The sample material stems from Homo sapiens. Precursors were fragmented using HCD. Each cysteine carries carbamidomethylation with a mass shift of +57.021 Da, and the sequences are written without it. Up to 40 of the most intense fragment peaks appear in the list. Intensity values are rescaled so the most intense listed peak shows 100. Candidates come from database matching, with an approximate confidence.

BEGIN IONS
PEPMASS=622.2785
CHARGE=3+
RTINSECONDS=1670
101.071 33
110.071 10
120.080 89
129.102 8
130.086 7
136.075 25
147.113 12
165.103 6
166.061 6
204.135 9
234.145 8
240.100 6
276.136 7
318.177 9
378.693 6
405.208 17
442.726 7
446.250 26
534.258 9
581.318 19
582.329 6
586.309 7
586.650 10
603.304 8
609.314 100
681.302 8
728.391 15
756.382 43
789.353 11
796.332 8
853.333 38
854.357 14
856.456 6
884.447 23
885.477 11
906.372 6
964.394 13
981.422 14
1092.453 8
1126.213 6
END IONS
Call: RFAAYFQQGDM[+15.9949]ESNGK (99%)
Mods: oxidation on M11 | Elemental formula: C80H117N23O27S | Calculated monoisotopic mass: 1863.8210 Da | Error: -3.9 ppm | Intensity explained: 75% | Source protein: Glucose-6-phosphate isomerase (GPI, P06744) | Residues: 347-362 | Order not shown by the fragments: R1-A4, G9-M11
Peaks accounted for:
y1: 147.113
y2: 204.135
y3: 318.177
y4: 405.208
y5: 534.258
y8: 853.333
b4: 446.250
b5: 609.314
b6: 756.382
b6++: 378.693
b7: 884.447
b7++: 442.726
y1-H2O: 129.102
y1-NH3: 130.086
a5: 581.318
a6: 728.391
int. FQ: 276.136
immonium Q: 101.071
immonium F: 120.080
immonium Y: 136.075